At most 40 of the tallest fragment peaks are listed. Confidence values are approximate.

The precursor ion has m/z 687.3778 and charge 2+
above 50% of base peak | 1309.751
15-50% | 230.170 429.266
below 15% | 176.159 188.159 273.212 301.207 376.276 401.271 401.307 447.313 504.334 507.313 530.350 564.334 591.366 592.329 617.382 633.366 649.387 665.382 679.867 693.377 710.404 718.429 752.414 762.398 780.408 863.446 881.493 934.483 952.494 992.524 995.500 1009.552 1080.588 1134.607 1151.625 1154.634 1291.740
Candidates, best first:
- (tmt)-AQYTSM(ox)AK(tmt) [99%]
Modifications: a TMT 6/10/11-plex tag on the N-terminus, oxidation on M6 and a TMT 6/10/11-plex tag on K8; Theoretical neutral mass: 1372.7426 Da; Intensity explained: 52%; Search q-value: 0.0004; Neutral mass: 1372.741 Da
Ion assignments:
cleaved tag: 230.170
a1: 273.212
b1: 301.207
y1: 376.276
a2: 401.271
b2: 429.266
y2: 447.313
y3-CH4SO: 530.350
a3: 564.334
b3: 592.329
y4-CH4SO: 617.382
a4: 665.382
b4: 693.377
y5-CH4SO: 718.429
a5: 752.414
b5-H2O: 762.398
b5: 780.408
b6-CH4SO: 863.446
y6-CH4SO: 881.493
b7-CH4SO: 934.483
y7-CH4SO: 1009.552

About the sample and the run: Protein cleavage by trypsin. Measured on Orbitrap Fusion Lumos.